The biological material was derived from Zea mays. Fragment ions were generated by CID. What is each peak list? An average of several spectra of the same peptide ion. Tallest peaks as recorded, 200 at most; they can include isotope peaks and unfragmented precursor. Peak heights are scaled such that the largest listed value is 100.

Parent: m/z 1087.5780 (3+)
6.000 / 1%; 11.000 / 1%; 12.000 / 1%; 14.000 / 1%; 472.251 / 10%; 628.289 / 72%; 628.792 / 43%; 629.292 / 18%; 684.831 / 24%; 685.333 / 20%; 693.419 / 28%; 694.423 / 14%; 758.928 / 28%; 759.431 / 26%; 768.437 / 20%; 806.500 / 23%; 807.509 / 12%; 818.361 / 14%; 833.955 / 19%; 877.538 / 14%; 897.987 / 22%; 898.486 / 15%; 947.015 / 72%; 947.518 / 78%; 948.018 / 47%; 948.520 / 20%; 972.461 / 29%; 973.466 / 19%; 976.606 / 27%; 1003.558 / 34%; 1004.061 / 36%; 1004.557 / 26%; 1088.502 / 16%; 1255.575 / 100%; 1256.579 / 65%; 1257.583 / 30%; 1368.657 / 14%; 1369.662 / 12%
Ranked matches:
#1 LGGIPVGVIAVETQTVMQVIPADPGQLDSAER (60%)
Peaks accounted for: int MQVI 472.251, y12++ 628.289, y12++ M+1 628.792, y12++ M+2 629.292, y13++ 684.831, y13++ M+1 685.333, b8 693.419, b8 M+1 694.423, b9 806.500, b9 M+1 807.509, b10 877.538, y9 972.461, y9 M+1 973.466, b11 976.606, y12 1255.575, y12 M+1 1256.579, y12 M+2 1257.583, y13 1368.657, y13 M+1 1369.662